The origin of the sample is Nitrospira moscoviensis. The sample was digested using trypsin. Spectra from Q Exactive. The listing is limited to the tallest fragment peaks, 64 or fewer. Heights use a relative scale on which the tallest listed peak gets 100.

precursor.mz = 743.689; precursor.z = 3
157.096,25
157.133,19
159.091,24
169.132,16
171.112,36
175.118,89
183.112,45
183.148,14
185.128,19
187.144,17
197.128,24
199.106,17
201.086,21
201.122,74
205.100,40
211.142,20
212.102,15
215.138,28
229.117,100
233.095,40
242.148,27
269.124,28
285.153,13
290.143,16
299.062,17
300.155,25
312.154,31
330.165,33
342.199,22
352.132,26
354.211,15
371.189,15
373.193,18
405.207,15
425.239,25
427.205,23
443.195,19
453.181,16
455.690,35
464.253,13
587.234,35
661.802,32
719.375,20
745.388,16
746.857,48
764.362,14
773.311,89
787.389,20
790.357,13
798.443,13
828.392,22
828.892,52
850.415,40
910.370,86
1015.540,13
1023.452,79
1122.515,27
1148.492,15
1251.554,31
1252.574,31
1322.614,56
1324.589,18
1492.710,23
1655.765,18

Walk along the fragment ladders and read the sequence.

For precursor m/z 743.689 and charge 3+: neutral mass 2228.045 Da.

y ladder, starting at 19.018 for water plus a proton, read from the C-terminus:
y1 175.118: +156.100 = R
y2 290.143: +115.025 = D
y3 427.205: +137.062 = H
y4 587.234: +160.029 = C(+57.02)
y5 773.311: +186.077 = W
y6 910.370: +137.059 = H
y7 1023.452: +113.082 = L/I
y8 1122.515: +99.063 = V
y9 1251.554: +129.039 = E
y? 1492.710: +241.156 = a gap, perhaps L/I + Q
y? 1655.765: +163.055 = Y
Gap between the last y ion and the whole peptide (MH+): 573.29 = a stretch that the mass alone does not identify

b ions: N-terminus first, starting mass one proton (1.007):
b2 229.117: +228.110 = a gap, perhaps D + L/I, or E + V, or M + P
b3 342.199: +113.082 = L/I

The complement of y 1655.765 lies 232.10 from b 342.199: a gap, perhaps M + T

Result: [228.110]L[232.10]Y[241.156]EVLHWC[Carbamidomethyl]HDR, incomplete where a mass is shown. Each L may be isoleucine.

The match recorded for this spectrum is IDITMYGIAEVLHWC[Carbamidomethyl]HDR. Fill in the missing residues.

228.110 = ID (calculated 228.111)
232.10 = TM (calculated 232.088)
241.156 = GIA (calculated 241.143)
Whole peptide: calculated 2228.051 Da, measured 2228.045.

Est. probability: 99%
Explained peaks: 157.133 (int(IA-CO)); 159.091 (imm W); 171.112 (int(GI)); 175.118 (y1); 185.128 (int(IA)); 187.144 (int(IT-CO)); 197.128 (int(IT-H2O)); 201.086 (int(AE)); 201.122 (a2); 205.100 (y3-H2O²⁺); 215.138 (int(IT)); 229.117 (b2); 233.095 (int(TM)); 242.148 (int(GIA)); 290.143 (y2); 300.155 (int(AEV)); 312.154 (int(DIT-H2O)); 330.165 (int(DIT)); 342.199 (b3); 352.132 (int(MYG)); 371.189 (int(GIAE)); 425.239 (b4-H2O); 427.205 (y3); 453.181 (int(TMYG)); 455.690 (y6²⁺); 587.234 (y4); 661.802 (y10²⁺); 746.857 (y12²⁺); 773.311 (y5); 828.392 (y13²⁺); 910.370 (y6); 1023.452 (y7); 1122.515 (y8); 1251.554 (y9); 1322.614 (y10); 1492.710 (y12); 1655.765 (y13)